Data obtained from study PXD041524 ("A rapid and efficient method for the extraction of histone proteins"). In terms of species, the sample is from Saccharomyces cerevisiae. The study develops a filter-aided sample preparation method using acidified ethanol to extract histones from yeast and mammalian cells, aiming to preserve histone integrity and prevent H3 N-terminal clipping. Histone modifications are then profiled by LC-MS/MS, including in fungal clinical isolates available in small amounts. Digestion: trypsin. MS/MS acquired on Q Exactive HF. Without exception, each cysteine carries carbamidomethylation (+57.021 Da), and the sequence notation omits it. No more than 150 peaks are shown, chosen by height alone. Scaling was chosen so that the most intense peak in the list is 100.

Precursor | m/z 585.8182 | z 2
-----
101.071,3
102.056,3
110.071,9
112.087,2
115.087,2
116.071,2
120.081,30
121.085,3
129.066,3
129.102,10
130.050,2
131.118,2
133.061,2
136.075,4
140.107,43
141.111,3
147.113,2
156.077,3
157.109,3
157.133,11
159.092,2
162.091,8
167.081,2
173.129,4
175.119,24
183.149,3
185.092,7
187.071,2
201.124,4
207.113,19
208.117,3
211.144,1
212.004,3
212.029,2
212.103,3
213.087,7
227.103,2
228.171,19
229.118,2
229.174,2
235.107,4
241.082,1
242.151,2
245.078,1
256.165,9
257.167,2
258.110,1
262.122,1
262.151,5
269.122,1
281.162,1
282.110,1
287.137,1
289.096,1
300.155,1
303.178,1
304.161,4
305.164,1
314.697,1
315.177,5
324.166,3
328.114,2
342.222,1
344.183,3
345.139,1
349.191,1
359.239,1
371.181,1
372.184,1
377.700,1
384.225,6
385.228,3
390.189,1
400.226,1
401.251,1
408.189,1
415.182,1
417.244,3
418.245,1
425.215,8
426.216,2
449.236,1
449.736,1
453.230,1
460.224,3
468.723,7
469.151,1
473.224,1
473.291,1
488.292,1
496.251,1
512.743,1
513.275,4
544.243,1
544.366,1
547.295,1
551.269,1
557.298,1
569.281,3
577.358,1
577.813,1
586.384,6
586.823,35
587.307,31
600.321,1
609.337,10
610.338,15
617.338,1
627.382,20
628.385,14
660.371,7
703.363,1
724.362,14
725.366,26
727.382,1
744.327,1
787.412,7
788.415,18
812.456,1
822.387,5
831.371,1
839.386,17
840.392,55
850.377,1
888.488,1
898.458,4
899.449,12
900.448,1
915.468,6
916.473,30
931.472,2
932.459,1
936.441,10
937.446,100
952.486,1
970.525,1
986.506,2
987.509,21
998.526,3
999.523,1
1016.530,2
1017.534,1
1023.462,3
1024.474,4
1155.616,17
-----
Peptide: K(+56.03)AQCPIIER
P(correct): 75%
Identified fragments: [(101.071, "immonium Q"), (102.056, "immonium E"), (112.087, "immonium R-NH3"), (157.109, "y_1-H2O"), (157.133, "a_1"), (175.119, "y_1"), (228.171, "a_2"), (229.174, "a_2+i"), (256.165, "b_2"), (257.167, "b_2+i"), (287.137, "y_2-NH3"), (304.161, "y_2"), (305.164, "y_2+i"), (377.700, "b_6^2"), (384.225, "b_3"), (385.228, "b_3+i"), (417.244, "y_3"), (418.245, "y_3+i"), (449.236, "y_7-H2O^2"), (627.382, "y_5"), (628.385, "y_5+i"), (787.412, "y_6"), (915.468, "y_7"), (986.506, "y_8")]